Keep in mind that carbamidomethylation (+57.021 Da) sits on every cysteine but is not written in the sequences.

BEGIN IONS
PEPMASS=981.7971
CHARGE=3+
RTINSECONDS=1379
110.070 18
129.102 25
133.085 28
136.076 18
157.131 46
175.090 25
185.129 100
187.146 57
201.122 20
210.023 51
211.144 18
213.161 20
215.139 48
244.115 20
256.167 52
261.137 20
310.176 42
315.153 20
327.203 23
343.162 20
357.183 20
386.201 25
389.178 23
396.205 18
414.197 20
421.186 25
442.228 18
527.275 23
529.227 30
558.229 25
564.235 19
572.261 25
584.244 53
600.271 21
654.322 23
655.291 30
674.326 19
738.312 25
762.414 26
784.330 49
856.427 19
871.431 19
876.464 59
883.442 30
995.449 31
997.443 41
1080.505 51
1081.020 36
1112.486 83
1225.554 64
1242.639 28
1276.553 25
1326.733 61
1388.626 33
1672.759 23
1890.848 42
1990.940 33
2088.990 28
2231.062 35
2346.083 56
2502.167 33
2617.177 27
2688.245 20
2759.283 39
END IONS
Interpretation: ALAADGVDAAVVSMPSMDRFEAQTAEYK, fairly high, 90%
Calculated monoisotopic mass: 2942.3790 Da | Error: -3.2 ppm | Intensity explained: 35% | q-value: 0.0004 | Order not shown by the fragments: A1-L2, G6-V7, S13-M14, P15-E26, Y27-K28
Matched peaks: 185.129 (b2), 2346.083 (y21), 256.167 (b3), 1080.505 (y19^2), 157.131 (a2), 310.176 (y2), 1890.848 (y16), 2759.283 (y26), 2231.062 (y20), 2502.167 (y23), 995.449 (y17^2), 2088.990 (y18), 2617.177 (y24), 129.102 (y1-H2O), 327.203 (b4), 1672.759 (y14), 343.162 (internal-ADGV), 2688.245 (y25), 442.228 (b5), 136.076 (immonium Y)

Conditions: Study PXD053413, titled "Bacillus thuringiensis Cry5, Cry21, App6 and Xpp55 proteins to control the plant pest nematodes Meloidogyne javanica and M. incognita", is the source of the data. Taxon: Bacillus thuringiensis. The peptides result from digestion with trypsin. Mass spectrometer used: TripleTOF 6600.